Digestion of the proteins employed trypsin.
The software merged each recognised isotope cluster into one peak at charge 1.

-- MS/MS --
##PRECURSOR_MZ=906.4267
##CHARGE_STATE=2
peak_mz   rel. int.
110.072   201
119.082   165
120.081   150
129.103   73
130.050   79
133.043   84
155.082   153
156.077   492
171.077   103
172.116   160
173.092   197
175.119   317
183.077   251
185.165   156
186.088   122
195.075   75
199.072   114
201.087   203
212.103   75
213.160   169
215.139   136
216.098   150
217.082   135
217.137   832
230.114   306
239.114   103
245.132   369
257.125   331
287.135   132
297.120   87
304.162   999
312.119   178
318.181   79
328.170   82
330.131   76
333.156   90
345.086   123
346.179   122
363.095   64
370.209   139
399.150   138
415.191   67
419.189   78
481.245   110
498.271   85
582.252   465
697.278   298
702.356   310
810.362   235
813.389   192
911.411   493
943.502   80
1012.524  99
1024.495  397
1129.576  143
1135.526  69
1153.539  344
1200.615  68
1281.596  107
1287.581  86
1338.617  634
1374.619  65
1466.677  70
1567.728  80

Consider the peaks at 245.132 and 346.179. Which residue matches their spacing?
The gap is 101.047, which matches threonine (T), residue mass 101.048.

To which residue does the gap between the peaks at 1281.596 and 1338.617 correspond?
Between the peaks lies a gap of 57.021, matching glycine (G), for which the residue mass is 57.021.

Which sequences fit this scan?
MITQGQELTIDYDER [99%]

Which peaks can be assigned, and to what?
y2 (304.162); a2 (217.137); y11 (1338.617); y7 (911.411); y4 (582.252); y8 (1024.495); b2 (245.132); y9 (1153.539); y1 (175.119); int(TQ) (230.114); y5 (697.278); y6 (810.362); int(IT) (215.139); y2-NH3 (287.135); int(QG) (186.088); b3 (346.179); y10 (1281.596); b3-H2O (328.170); y13 (1567.728); a3 (318.181); y3 (419.189); int(TQ-H2O) (212.103); y12 (1466.677); y9-H2O (1135.526); int(TQGQ) (415.191)

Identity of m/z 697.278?
The peak at m/z 697.278 is the ion y5, which here means the last 5 residues (DYDER), charge 1+.